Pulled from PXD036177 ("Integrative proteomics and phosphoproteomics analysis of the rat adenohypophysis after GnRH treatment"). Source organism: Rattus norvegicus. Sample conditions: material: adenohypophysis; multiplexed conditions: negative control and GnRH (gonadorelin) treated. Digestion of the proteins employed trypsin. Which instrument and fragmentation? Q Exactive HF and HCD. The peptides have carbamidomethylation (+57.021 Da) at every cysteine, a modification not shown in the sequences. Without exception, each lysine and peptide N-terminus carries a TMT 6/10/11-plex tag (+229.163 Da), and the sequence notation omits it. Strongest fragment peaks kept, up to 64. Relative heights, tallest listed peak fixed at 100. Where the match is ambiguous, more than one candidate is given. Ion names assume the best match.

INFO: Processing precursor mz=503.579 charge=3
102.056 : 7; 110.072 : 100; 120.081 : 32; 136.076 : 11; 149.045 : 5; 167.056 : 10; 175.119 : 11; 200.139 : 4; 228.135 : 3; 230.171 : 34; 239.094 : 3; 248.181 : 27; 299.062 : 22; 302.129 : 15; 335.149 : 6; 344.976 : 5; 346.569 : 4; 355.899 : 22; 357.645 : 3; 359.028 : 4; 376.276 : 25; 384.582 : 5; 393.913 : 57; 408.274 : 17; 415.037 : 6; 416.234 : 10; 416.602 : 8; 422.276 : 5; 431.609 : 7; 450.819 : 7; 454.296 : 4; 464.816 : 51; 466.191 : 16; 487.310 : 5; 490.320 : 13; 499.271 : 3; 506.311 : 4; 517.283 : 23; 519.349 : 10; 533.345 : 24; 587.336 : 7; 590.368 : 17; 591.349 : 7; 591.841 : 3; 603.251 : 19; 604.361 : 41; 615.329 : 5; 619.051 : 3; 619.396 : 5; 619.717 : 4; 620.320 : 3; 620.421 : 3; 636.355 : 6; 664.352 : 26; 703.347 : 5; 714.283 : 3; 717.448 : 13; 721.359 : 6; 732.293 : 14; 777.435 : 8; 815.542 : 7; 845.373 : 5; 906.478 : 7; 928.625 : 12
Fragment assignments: y1+ at 175.119; y2+ at 335.149; y3+ at 466.191; y4+ at 603.251; y4++ at 302.129; y5+ at 732.293; y6+ at 845.373; b2+ at 416.234; b3+ at 517.283; b4+ at 664.352; b5+ at 777.435; b6+ at 906.478; y5-H2O+ at 714.283; y5-H2O++ at 357.645; b3-H2O+ at 499.271; a4+ at 636.355; E immonium at 102.056; H immonium at 110.072; F immonium at 120.081; whole tag at 230.171
Top candidate: ADTFLEHMCR (confident, 99%)
Modifications: only the fixed ones
Molecular formula: C61[13C]4H102N17[15N]O19S2
Precursor neutral mass: 1507.715 Da
Peptide ends: one end was not made by the enzyme